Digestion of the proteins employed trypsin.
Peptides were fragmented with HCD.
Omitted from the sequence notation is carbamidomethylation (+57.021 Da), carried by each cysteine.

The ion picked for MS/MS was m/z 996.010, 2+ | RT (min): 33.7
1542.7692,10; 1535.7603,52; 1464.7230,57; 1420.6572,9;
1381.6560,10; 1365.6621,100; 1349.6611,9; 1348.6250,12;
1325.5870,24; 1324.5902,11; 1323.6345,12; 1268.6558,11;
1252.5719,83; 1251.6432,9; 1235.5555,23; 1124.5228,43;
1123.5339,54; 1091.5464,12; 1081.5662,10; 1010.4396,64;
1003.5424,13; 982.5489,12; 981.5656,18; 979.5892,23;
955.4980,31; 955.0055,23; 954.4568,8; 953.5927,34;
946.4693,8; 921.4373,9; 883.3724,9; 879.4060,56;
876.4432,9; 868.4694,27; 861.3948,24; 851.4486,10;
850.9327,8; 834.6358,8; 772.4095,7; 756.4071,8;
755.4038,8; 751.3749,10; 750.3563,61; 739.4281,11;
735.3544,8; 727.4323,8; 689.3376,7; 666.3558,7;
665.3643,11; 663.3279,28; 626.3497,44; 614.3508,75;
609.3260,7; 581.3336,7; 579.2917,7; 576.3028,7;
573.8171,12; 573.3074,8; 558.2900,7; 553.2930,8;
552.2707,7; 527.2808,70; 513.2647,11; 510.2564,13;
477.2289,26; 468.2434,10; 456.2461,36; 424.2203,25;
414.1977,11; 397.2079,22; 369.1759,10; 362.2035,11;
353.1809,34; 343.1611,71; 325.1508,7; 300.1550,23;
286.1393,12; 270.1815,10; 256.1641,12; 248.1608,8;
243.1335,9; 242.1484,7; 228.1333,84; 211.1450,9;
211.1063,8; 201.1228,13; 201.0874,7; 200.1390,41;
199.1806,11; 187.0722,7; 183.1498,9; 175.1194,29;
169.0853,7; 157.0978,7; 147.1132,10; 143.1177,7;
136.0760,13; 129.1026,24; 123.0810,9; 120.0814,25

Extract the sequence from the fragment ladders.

Precursor m/z = 996.010, charge = 2+, neutral mass = 1990.005 Da.

y series, reading in from the C-terminus, initial value water plus a proton (19.018):
y1 147.1132: +128.0954 = K
y2 248.1608: +101.0476 = T
y3 362.2035: +114.0427 = N
y4 477.2289: +115.0254 = D
y5 576.3028: +99.0739 = V
y6 663.3279: +87.0251 = S
y7 750.3563: +87.0284 = S
y8 879.4060: +129.0497 = a mass that would fit E
y9 1010.4396: +131.0336 = M
y10 1123.5339: +113.0943 = L/I
y11 1252.5719: +129.0380 = E
y12 1365.6621: +113.0902 = L/I
y13 1464.7230: +99.0609 = V
y14 1535.7603: +71.0373 = A
From the last y ion to the whole peptide (MH+): 455.25 = an unread stretch

b ions, from the N-terminus, starting at a proton (1.007):
b2 228.1333: +227.1260 = tentatively A + R, or L/I + N, or Q + V, order unknown
b3 343.1611: +115.0278 = D
b4 456.2461: +113.0850 = L/I
b5 527.2808: +71.0347 = A
b6 626.3497: +99.0689 = V
b7 739.4281: +113.0784 = L/I
b8 868.4694: +129.0413 = E
b9 981.5656: +113.0962 = L/I

That gives [227.1260]DLAVLELM[129.0497]SSVDNTK; these steps do not settle the rest. Leu and Ile weigh the same, so both are written L.

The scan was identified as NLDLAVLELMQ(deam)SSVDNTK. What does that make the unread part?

Gap 227.1260 -> NL (227.127)
Gap 129.0497 -> Q(deam) (129.043)
Total: 1989.993 Da calculated, 1990.005 Da from the precursor.

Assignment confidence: very high, 99%
Assigned peaks:
- 129.10: y1-H2O
- 147.11: y1
- 200.14: a2
- 211.11: b2-NH3
- 228.13: b2
- 243.13: int. LE
- 248.16: y2
- 300.16: int. DLA
- 325.15: b3-H2O
- 343.16: b3
- 362.20: y3
- 456.25: b4
- 477.23: y4
- 510.26: b5-NH3
- 527.28: b5
- 558.29: y5-H2O
- 576.30: y5
- 609.33: b6-NH3
- 626.35: b6
- 663.33: y6
- 739.43: b7
- 750.36: y7
- 851.45: b8-NH3
- 861.39: y8-H2O
- 868.47: b8
- 879.41: y8
- 981.57: b9
- 1010.44: y9
- 1123.53: y10
- 1235.56: y11-NH3
- 1252.57: y11
- 1348.63: y12-NH3
- 1365.66: y12
- 1464.72: y13
- 1535.76: y14